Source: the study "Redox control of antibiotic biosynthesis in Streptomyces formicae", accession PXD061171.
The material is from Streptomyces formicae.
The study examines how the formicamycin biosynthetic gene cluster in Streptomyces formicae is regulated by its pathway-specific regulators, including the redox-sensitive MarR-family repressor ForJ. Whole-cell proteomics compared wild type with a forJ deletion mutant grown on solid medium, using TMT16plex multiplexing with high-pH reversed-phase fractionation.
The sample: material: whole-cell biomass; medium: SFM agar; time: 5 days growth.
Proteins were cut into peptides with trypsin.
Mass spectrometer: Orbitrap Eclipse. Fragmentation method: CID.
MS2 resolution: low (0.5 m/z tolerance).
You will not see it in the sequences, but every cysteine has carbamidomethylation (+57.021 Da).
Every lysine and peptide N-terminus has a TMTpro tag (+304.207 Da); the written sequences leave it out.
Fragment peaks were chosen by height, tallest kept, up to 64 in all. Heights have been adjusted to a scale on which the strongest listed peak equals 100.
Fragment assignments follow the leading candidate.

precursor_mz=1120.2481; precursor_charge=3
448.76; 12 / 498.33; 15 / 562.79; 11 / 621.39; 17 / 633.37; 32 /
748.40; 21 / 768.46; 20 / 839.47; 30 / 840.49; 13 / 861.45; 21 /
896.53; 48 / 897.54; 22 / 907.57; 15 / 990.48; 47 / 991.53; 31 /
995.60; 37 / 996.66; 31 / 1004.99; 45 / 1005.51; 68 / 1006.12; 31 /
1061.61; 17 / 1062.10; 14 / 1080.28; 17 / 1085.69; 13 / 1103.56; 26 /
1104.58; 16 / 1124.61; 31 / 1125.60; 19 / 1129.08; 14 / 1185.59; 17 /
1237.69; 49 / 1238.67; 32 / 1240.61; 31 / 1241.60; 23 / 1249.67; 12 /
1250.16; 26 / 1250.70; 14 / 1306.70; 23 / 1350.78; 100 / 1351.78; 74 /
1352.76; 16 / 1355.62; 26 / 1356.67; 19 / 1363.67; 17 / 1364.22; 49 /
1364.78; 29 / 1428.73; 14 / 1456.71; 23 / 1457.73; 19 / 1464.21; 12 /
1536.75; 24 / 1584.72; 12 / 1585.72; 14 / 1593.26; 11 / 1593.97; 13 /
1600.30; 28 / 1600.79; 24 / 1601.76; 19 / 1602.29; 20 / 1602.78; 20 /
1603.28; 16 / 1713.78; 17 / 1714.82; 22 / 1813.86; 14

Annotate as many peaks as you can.
mz,ion
633.37,y5
748.40,y6
861.45,y7
990.48,y8
1103.56,y9
1240.61,y10
1355.62,y11
1456.71,y12
1584.72,y13
1713.78,y14
1004.99,y17++
1061.61,y18++
1464.21,y26++
621.39,b3
768.46,b4
839.47,b5
896.53,b6
448.76,b6++
995.60,b7
498.33,b7++
1124.61,b8
562.79,b8++
1237.69,b9
1350.78,b10
1129.08,b18++
1185.59,b19++
1249.67,b20++
1306.70,b21++
1363.67,b22++
1428.73,b23++
1536.75,b25++
1593.26,b26++
840.49,b5 iso1
897.54,b6 iso1
991.53,y8 iso1
1104.58,y9 iso1
1125.60,b8 iso1
1238.67,b9 iso1
1241.60,y10 iso1
1351.78,b10 iso1
1356.67,y11 iso1
1457.73,y12 iso1
1585.72,y13 iso1

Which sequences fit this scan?
QTSFAGVEILPVVEQTDHIEIDESELR - near certain, 99%

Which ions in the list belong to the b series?
b3, b4, b5, b6, b7, b8, b9, b10, b18, b19, b20, b21, b22, b23, b25 and b26.

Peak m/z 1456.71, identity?
m/z 1456.71 = y12; the last 12 residues (TDHIEIDESELR), charge 1+.